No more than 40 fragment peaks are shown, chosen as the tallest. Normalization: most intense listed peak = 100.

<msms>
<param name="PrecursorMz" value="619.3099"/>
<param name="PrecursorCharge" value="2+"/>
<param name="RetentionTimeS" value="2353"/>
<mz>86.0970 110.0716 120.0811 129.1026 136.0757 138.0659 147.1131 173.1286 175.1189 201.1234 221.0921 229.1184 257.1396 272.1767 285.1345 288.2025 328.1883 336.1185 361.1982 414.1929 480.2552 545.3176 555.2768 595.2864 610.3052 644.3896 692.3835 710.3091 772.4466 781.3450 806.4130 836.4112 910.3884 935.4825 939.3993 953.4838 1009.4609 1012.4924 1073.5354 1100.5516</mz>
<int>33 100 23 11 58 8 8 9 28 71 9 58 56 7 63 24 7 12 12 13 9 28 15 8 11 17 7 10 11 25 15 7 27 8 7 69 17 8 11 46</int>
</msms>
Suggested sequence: HFFNFQEIR
Confidence: 0.99
Close rivals: n/a
Share of listed intensity explained: 50%; Bonds covered: 5 of 8; Observed mass: 1236.605 Da; Stretches of unproven order: N4-E7
Ions assigned:
L/I immonium: 86.10
H immonium: 110.07
F immonium: 120.08
y1: 175.12
a2: 257.14
b2: 285.13
y2: 288.20
b3-18: 414.19
p-18^2: 610.31
y6: 806.41
y7: 953.48
y8: 1100.55

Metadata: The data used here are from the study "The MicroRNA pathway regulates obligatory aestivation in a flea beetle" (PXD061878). Organism of origin: Psylliodes chrysocephalus. Experimental condition: material: whole body, adult females (pool of 4). Digestion was done with trypsin. MS/MS on Q Exactive, fragmentation by HCD.